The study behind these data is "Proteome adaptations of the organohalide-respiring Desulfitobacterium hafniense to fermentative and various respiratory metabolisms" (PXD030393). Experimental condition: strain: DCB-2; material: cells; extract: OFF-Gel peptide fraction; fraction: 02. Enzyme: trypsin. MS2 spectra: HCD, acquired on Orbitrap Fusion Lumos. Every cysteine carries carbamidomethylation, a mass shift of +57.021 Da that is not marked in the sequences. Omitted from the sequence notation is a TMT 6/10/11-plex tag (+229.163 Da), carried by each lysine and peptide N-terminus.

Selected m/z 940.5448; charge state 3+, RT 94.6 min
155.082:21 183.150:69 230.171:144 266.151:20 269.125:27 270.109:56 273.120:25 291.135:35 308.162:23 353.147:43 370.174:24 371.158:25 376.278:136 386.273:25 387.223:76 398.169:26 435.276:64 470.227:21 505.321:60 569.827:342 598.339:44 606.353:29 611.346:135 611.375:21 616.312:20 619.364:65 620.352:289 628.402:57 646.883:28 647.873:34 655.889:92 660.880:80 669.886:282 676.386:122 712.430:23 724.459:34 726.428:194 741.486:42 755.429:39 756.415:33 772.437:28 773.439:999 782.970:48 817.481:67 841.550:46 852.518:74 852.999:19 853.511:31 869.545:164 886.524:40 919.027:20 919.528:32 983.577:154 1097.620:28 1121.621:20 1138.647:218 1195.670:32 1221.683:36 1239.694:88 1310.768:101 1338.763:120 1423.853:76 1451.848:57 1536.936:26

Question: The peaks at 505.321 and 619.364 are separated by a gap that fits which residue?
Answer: The residue mass of asparagine (N) is 114.043, which matches the gap of 114.043.

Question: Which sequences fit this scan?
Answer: RIEIQPGDTVIISANPIPGNEK - near certain, 99%

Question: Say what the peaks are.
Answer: 155.082: internal PG, 230.171: whole tag, 269.125: internal PGN, 270.109: internal PGD, 273.120: internal SAN, 370.174: internal SANP, 371.158: internal PGDT, 376.278: y1, 386.273: b1, 387.223: y5 2+, 398.169: internal QPGD, 435.276: b5 2+, 470.227: internal PGDTV, 505.321: y2, 569.827: b8 2+, 611.346: b9-H2O 2+, 611.375: b3-NH3, 619.364: y3, 620.352: b9 2+, 628.402: b3, 660.880: b10-H2O 2+, 669.886: b10 2+, 676.386: y4, 724.459: b4-NH3, 726.428: b11 2+, 741.486: b4, 755.429: y5-H2O, 756.415: y5-NH3, 773.439: y5, 782.970: b12 2+, 817.481: b13-H2O 2+, 841.550: a5, 852.518: b5-NH3, 852.999: b14-H2O 2+, 869.545: b5, 886.524: y6, 919.027: b15 2+, 919.528: b15 2+ 13C, 983.577: y7, 1097.620: y8, 1121.621: b8-NH3, 1138.647: b8, 1221.683: b9-H2O, 1239.694: b9, 1310.768: a10, 1338.763: b10, 1423.853: a11, 1451.848: b11

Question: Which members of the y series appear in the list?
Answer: y1, y2, y3, y4, y5, y6, y7 and y8.